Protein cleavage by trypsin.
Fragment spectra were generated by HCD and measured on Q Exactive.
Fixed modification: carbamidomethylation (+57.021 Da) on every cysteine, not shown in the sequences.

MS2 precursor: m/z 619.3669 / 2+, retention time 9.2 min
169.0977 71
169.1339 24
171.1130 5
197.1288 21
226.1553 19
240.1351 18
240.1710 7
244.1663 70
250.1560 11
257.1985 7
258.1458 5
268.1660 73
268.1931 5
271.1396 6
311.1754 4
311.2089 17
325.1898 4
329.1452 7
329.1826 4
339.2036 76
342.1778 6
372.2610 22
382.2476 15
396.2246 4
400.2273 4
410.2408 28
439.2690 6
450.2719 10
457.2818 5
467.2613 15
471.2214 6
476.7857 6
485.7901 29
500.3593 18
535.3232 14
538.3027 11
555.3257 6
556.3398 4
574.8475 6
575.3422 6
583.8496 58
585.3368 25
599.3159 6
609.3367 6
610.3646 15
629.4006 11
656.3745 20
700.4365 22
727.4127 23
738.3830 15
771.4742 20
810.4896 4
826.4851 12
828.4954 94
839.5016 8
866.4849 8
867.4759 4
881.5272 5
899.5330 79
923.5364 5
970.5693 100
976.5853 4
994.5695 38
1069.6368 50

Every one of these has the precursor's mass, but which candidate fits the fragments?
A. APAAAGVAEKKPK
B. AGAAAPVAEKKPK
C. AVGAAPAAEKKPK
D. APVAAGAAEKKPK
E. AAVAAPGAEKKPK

Selected: D, APVAAGAAEKKPK.

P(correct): 99%
Interpreted peaks: b2 at 169.0977 | internal PV-CO at 169.1339 | internal VA at 171.1130 | internal PV at 197.1288 | y2-H2O at 226.1553 | internal EK-H2O at 240.1351 | a3 at 240.1710 | y2 at 244.1663 | b3-H2O at 250.1560 | internal KK at 257.1985 | internal EK at 258.1458 | b3 at 268.1660 | internal AAGA at 271.1396 | a4 at 311.2089 | internal GAAE at 329.1452 | internal AEK at 329.1826 | b4 at 339.2036 | y3 at 372.2610 | a5 at 382.2476 | internal PVAAG at 396.2246 | b5 at 410.2408 | a6 at 439.2690 | y9++ at 450.2719 | internal AEKK at 457.2818 | b6 at 467.2613 | y10-H2O++ at 476.7857 | y10++ at 485.7901 | y4 at 500.3593 | y11++ at 535.3232 | b7 at 538.3027 | y12-H2O++ at 574.8475 | y12-NH3++ at 575.3422 | y12++ at 583.8496 | b8 at 609.3367 | prec-H2O++ at 610.3646 | y5 at 629.4006 | y6 at 700.4365 | b9 at 738.3830 | y7 at 771.4742 | y8-H2O at 810.4896 | y8 at 828.4954 | y9-H2O at 881.5272 | y9 at 899.5330 | y10 at 970.5693 | b11 at 994.5695 | y11 at 1069.6368